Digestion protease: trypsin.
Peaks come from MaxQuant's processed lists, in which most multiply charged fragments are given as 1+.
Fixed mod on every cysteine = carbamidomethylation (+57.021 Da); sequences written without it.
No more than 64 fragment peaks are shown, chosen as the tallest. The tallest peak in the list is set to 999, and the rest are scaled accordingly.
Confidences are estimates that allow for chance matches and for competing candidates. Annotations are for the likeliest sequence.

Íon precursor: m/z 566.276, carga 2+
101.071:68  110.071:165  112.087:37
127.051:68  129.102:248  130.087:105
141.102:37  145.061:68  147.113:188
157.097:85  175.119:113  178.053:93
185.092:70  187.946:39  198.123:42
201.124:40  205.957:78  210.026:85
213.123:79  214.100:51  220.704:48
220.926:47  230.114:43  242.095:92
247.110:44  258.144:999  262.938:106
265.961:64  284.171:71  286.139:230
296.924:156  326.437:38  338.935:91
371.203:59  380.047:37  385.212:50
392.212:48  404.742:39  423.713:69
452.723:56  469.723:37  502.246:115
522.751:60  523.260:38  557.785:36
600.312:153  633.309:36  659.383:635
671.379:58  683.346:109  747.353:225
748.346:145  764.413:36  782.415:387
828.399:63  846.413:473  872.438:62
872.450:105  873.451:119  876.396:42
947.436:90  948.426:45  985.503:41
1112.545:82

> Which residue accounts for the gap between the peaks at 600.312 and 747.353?
Gap of 147.041 observed, consistent with residue mass 147.035 for methionine (M) with oxidation.

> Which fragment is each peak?
101.071 is imm(Q), 110.071 is imm(H), 129.102 is y1-H2O, 130.087 is y1-NH3, 145.061 is a2, 147.113 is y1, 258.144 is a3, 284.171 is y2, 286.139 is b3, 371.203 is y3, 385.212 is b4, 423.713 is y7(2+), 600.312 is y5, 683.346 is y6-CH4SO, 747.353 is y6, 782.415 is y7-CH4SO, 828.399 is y7-H2O, 846.413 is y7

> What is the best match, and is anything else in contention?
1. GDIVM[Oxidation]TQSHK: firm, 99%

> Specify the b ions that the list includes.
b3 and b4.